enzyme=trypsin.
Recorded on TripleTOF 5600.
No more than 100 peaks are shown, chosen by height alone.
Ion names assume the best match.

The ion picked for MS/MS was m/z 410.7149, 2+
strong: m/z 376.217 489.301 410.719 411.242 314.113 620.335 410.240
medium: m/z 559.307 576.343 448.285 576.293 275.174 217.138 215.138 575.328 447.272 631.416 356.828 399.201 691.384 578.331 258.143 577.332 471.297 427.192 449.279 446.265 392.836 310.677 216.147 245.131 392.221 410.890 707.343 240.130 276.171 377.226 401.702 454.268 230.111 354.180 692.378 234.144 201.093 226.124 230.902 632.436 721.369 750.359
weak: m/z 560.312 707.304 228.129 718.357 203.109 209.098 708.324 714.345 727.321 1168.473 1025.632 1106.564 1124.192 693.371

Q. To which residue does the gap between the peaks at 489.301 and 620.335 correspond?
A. The spacing comes out at 131.034. That corresponds to methionine (M), residue mass 131.040.

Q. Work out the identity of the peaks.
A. 275.174 [y2 +QK] | 376.217 [y3 +T] | 489.301 [y4 +L] | 620.335 [y5 +M] | 310.677 [y5^2] | 691.384 [y6 +A] | 258.143 [y2-NH3] | 471.297 [y4-H2O] | 314.113 [b3-H2O] | 401.702 [parent-H2O^2] | 410.719 [parent^2] | 215.138 [internal LT] | 217.138 [internal ML-CO] | 245.131 [internal ML]

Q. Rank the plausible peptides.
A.
  EAMLTQK (prob. 95%)

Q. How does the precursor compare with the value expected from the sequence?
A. Theoretical m/z = 410.7153, thus error = -1.0 ppm.